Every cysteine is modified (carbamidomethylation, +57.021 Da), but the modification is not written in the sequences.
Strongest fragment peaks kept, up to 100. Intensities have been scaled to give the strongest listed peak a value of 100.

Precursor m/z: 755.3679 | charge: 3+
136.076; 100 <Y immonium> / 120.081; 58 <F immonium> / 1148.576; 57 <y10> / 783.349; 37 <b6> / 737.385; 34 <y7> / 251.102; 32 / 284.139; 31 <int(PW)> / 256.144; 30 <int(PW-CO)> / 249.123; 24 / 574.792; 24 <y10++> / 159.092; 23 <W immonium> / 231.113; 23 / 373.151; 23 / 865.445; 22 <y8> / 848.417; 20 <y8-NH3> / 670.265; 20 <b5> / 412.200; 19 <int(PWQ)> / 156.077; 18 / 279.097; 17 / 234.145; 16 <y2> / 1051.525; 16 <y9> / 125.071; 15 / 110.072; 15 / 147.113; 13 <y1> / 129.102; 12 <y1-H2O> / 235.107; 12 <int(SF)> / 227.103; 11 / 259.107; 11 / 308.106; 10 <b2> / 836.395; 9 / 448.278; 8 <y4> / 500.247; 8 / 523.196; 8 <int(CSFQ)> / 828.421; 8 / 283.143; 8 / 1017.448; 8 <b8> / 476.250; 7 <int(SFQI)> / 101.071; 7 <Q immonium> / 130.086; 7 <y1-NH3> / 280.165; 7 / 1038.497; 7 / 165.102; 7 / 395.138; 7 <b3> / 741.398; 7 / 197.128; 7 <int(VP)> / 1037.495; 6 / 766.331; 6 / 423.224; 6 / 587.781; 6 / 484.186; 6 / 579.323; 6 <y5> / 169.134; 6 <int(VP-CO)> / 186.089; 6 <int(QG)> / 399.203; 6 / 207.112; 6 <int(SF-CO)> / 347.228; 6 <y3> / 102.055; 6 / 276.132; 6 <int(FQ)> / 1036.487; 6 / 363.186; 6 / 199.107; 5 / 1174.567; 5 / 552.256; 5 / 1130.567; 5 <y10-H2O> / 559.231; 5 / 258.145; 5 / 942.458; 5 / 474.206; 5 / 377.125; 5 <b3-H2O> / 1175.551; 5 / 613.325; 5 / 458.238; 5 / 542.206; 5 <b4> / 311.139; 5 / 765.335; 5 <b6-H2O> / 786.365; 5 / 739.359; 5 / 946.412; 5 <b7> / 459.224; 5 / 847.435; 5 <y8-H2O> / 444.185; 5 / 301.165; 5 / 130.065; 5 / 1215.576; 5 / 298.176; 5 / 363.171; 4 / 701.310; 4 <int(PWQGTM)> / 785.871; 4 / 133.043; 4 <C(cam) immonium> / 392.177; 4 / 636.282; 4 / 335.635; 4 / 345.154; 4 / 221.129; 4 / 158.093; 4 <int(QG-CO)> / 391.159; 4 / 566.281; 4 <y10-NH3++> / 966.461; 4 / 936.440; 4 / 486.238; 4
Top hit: FCSFQIYAVPWQGTMTLSK, 99%
Elemental formula: C105H154N24O28S2
Explained intensity: 61%
Precursor neutral mass: 2263.082 Da

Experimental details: The sample was prepared from Homo sapiens. Experimental condition: material: cerebrospinal fluid; method: label-free nanoLC-MS/MS, Q Exactive DDA Top12. MS2 fragmentation method: HCD.